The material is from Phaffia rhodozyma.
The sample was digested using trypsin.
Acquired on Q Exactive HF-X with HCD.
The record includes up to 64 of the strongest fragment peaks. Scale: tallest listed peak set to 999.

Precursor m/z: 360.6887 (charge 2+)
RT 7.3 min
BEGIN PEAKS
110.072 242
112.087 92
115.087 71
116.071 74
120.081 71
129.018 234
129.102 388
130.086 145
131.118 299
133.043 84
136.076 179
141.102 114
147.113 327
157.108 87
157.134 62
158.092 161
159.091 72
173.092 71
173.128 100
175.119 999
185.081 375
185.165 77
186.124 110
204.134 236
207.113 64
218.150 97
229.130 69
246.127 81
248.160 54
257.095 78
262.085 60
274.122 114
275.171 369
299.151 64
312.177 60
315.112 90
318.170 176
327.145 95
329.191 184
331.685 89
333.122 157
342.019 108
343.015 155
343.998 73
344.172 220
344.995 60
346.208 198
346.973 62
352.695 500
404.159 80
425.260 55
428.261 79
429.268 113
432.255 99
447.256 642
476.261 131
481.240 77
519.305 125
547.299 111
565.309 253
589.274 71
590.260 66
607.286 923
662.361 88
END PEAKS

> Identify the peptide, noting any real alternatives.
IC[Carbamidomethyl]TAAGK - 99%

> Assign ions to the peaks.
| m/z | ion |
|---|---|
| 607.286 | y6 |
| 447.256 | y5 |
| 129.102 | y1-H2O |
| 275.171 | y3 |
| 147.113 | y1 |
| 204.134 | y2 |
| 346.208 | y4 |
| 333.122 | internal C[Carbamidomethyl]TA |
| 130.086 | y1-NH3 |
| 274.122 | b2 |
| 186.124 | y2-H2O |
| 315.112 | internal C[Carbamidomethyl]TA-H2O |
| 133.043 | Imm-C(cam) |
| 246.127 | a2 |
| 404.159 | internal C[Carbamidomethyl]TAA |
| 589.274 | y6-H2O |
| 590.260 | y6-NH3 |

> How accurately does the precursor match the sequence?
-1.1 ppm, based on a calculated m/z of 360.6891.

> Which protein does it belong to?
Probable phosphate transport protein mir1 (A0A0F7SRC9), residues 254 to 260.

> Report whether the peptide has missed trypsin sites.
Missed sites: 0.